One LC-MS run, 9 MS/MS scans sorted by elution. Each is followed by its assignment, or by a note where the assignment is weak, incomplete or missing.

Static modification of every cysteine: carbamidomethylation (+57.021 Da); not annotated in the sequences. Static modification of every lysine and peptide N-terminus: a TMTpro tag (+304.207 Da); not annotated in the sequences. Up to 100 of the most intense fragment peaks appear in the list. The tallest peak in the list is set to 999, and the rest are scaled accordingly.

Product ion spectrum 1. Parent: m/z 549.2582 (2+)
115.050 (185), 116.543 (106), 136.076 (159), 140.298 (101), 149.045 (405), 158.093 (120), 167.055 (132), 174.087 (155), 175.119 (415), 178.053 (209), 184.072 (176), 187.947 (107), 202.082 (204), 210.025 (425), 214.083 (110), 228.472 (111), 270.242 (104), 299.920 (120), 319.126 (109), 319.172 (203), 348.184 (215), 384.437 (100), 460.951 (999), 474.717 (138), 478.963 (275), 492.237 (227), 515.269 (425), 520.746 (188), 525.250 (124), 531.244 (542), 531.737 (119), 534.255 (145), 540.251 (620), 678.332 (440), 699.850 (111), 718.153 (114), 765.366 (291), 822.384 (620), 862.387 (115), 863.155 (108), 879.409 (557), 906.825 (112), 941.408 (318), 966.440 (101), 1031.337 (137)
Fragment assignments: no ion series assigned
Peptide: no confident match
Observed mass: 1096.502 Da

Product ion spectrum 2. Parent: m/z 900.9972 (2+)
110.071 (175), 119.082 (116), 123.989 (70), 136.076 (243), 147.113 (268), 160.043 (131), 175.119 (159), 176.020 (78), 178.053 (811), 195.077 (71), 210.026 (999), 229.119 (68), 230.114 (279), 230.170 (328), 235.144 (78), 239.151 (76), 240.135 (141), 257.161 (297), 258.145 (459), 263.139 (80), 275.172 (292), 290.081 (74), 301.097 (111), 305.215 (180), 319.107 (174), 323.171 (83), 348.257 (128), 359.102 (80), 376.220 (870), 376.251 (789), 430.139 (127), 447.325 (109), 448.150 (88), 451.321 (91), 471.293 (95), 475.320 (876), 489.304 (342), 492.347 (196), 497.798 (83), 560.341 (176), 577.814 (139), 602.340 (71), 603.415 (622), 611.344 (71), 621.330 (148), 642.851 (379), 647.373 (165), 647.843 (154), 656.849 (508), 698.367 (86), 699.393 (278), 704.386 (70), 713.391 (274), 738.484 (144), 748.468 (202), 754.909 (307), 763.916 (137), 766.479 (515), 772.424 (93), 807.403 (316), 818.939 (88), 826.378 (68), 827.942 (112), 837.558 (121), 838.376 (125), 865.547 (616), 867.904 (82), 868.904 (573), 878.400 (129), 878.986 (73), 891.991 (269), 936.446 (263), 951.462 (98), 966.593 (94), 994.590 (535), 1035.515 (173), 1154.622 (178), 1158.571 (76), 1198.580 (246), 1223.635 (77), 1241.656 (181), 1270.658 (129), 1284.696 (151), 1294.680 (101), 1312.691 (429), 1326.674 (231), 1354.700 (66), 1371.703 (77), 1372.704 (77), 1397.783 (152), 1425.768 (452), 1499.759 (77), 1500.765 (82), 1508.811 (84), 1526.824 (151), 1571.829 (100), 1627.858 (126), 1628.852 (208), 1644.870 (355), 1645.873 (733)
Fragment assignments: no ion series assigned
Peptide: unknown
Observed mass: 1799.980 Da

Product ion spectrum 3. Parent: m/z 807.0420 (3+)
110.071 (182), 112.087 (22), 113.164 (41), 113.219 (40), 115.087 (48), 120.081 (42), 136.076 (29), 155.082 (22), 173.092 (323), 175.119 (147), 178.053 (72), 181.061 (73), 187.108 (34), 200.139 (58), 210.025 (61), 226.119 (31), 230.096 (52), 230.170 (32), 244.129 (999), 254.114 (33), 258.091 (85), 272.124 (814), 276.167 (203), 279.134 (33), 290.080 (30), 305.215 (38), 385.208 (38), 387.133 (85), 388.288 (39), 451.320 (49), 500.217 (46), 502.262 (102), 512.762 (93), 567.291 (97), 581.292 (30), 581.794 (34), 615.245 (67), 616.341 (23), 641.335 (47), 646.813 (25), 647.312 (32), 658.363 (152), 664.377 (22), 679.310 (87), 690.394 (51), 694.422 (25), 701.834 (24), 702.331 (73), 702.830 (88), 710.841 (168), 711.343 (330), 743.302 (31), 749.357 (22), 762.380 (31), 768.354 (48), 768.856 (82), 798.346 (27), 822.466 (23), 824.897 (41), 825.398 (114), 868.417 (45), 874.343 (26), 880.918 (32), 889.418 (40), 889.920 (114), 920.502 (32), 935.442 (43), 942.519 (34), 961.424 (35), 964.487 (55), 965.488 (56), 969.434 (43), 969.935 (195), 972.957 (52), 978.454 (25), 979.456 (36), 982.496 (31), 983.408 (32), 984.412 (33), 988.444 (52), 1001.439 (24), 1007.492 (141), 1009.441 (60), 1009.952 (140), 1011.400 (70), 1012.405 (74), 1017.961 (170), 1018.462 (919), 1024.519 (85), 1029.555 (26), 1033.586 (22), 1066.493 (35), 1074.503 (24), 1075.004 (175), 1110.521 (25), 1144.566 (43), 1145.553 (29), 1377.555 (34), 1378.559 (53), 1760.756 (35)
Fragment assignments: no ion series assigned
Peptide: unknown
Observed mass: 2418.104 Da

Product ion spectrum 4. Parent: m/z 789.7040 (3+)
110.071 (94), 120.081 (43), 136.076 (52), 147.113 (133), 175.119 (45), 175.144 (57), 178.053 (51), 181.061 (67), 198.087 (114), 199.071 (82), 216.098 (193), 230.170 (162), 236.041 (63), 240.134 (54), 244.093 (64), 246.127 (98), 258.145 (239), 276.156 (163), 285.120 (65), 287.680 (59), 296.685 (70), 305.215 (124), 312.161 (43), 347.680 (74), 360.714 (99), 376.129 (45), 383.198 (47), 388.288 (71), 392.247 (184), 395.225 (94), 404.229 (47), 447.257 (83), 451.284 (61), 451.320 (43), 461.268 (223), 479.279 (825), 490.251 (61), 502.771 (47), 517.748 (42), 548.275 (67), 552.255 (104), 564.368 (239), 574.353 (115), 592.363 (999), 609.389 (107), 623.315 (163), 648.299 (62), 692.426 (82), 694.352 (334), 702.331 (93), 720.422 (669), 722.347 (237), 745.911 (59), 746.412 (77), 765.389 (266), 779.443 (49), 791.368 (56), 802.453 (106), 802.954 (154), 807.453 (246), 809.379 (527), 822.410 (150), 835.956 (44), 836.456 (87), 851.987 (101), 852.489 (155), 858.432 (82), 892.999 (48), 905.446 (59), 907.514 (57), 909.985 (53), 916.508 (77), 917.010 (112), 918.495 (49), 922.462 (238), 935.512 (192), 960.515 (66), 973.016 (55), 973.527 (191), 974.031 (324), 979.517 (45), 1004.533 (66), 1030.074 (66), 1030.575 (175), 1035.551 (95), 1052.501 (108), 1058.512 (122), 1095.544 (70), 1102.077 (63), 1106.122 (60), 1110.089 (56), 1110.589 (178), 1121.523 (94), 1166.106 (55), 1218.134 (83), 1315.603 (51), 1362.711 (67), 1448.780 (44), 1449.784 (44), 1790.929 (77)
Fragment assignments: no ion series assigned
Peptide: unknown
Observed mass: 2366.090 Da

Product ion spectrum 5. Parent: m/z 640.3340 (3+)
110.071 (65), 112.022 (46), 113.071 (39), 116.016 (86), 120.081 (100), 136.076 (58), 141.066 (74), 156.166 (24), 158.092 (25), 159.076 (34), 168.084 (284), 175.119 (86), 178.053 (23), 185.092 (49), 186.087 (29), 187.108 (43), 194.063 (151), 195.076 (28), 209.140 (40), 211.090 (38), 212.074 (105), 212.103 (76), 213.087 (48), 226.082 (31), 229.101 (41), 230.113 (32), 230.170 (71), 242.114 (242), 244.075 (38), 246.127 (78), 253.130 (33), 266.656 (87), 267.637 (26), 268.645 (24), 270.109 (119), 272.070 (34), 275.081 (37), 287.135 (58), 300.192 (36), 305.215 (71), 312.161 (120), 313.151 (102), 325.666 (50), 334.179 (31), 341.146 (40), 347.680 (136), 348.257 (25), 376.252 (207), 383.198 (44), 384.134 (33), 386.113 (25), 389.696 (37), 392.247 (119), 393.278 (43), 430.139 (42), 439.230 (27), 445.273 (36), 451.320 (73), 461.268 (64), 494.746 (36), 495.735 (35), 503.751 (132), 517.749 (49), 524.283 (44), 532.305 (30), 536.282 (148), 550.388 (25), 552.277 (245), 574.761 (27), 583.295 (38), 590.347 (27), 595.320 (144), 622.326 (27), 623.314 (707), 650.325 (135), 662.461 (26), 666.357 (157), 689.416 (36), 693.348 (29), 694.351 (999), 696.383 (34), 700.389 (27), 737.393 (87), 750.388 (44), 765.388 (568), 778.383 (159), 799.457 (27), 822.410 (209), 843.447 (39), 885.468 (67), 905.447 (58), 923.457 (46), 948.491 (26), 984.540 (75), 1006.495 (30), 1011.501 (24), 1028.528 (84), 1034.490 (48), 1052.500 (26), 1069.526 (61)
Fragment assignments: no ion series assigned
Peptide: none found
Observed mass: 1917.980 Da

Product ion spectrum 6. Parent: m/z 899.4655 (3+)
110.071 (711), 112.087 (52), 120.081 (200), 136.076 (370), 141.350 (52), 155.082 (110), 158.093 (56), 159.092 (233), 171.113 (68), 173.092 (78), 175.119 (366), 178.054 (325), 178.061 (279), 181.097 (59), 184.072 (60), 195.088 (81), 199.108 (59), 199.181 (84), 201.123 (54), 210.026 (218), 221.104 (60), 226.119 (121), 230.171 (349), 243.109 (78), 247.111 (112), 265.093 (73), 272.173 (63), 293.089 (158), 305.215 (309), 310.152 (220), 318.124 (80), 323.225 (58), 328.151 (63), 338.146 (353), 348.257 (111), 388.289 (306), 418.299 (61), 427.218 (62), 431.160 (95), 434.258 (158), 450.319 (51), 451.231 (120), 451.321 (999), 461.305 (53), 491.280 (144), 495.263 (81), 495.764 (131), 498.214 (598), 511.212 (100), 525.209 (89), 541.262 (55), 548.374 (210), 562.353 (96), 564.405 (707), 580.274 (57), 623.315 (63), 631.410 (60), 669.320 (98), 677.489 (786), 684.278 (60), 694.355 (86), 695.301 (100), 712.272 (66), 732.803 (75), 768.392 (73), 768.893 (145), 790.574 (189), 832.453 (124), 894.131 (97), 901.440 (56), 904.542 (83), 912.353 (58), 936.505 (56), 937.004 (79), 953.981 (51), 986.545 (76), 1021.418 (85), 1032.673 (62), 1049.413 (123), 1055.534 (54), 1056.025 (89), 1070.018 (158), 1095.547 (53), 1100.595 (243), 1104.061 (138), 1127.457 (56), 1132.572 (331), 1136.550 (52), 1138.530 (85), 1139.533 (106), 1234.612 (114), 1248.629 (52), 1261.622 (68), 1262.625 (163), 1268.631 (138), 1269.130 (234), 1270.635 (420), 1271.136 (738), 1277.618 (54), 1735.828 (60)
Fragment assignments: {"y1 +R": 175.119, "y3 +YC": 498.214, "y9++": 541.262, "y10 +G": 1138.530, "y14++": 768.392, "b1 +E": 434.258, "b2 +G": 491.280, "b5 +PPF": 832.453, "b16++": 936.505, "y1-NH3": 158.093, "y2-NH3": 318.124, "y11-NH3": 1277.618, "R-NH3 immonium": 112.087, "F immonium": 120.081, "Y immonium": 136.076, "tag ion": 305.215, "b16++ 13C": 937.004, "y10 13C": 1139.533}
Peptide: EGPPFISEAAVRGNAAVLDYCR
Reliability: probable, 90%
Monoisotopic mass: 2695.3713 Da
Backbone bonds with an ion: 9 of 21
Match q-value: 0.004
Species: Mus musculus
Observed mass: 2695.375 Da

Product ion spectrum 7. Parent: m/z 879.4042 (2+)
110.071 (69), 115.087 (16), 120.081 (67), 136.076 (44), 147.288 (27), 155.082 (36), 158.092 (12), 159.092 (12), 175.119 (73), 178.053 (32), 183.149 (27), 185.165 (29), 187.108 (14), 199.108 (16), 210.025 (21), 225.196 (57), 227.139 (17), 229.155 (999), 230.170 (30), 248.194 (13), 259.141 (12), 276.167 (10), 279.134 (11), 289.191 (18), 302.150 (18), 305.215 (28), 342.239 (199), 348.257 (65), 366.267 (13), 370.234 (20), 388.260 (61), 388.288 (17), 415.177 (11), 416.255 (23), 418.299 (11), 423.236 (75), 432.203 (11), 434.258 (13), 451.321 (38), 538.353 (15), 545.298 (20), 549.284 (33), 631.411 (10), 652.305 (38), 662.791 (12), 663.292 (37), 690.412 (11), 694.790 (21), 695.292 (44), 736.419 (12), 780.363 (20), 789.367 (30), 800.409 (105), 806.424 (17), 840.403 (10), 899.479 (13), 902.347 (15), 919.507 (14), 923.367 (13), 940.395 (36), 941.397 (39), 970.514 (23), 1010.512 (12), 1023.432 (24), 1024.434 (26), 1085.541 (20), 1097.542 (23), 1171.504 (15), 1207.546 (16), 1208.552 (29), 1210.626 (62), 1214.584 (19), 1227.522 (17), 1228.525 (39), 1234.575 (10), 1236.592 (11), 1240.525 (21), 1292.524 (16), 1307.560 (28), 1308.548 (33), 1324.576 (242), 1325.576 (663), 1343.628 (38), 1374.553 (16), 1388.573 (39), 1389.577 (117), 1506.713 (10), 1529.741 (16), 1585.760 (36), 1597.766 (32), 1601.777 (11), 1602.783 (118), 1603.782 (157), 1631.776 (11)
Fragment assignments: no ion series assigned
Peptide: no reliable match
Observed mass: 1756.794 Da

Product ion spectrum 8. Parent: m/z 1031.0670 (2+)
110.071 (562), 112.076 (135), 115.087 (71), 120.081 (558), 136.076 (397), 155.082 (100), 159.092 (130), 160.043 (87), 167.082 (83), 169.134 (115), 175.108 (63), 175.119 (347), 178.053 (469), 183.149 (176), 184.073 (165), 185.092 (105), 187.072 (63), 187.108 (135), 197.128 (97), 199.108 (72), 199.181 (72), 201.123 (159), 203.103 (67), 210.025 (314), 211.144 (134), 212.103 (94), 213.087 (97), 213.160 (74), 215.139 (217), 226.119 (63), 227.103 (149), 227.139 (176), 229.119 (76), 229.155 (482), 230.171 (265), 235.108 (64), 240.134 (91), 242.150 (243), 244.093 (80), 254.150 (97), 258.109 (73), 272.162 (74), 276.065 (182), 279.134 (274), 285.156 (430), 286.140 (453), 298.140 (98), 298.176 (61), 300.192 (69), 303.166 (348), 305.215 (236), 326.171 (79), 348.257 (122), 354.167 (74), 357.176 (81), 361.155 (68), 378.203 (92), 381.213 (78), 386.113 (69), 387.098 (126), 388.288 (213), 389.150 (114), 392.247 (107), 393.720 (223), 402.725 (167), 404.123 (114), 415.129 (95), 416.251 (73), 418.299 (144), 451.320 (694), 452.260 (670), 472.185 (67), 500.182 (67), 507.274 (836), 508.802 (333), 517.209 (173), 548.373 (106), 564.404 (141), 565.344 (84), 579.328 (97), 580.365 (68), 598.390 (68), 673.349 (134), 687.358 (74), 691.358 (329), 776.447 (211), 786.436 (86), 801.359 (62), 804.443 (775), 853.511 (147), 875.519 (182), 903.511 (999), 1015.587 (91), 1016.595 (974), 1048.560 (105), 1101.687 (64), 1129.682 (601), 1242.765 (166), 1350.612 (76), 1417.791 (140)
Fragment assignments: no ion series assigned
Peptide: no confident match
Observed mass: 2060.119 Da

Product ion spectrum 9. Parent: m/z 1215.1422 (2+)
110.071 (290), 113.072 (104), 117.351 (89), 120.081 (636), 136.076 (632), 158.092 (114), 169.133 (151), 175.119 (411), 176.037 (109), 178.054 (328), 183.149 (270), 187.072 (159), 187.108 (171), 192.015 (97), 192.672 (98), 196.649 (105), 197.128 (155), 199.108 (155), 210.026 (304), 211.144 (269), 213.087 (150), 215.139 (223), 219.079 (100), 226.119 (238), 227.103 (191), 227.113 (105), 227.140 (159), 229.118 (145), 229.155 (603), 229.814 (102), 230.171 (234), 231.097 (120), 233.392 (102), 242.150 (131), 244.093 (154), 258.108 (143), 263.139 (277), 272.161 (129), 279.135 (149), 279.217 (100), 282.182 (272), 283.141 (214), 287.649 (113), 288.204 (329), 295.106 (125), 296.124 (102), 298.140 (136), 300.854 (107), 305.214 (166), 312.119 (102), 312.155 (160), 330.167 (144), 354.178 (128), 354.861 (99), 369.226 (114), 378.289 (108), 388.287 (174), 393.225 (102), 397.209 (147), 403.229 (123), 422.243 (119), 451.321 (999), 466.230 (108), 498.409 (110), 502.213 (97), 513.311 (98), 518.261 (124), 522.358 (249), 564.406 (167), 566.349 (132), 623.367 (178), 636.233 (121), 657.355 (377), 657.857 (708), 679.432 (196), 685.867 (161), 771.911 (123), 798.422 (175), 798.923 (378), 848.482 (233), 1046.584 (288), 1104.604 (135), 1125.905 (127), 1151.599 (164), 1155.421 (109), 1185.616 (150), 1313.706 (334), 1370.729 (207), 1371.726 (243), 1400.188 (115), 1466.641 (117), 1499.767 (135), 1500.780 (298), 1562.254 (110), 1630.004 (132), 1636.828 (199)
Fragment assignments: no ion series assigned
Peptide: no reliable match
Observed mass: 2428.270 Da

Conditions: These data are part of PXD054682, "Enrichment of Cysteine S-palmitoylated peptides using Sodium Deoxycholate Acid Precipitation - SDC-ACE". Species listed for the study: Acyrthosiphon pisum and Mus musculus. Recorded for this sample: material: tissue membrane protein fraction (pooled TMT mix of six tissues); tmt channels: kidney, heart, brain, liver, brown adipose tissue, white adipose tissue (2 replicates each), tissue mixture; extract: SDC-ACE enriched de-palmitoylated peptides; method: TMTpro labelling, high pH RP fractionation, Orbitrap Exploris 480, HCD; fraction: high pH fraction 05. The protease here was trypsin. The technique used to fragment the peptides was HCD.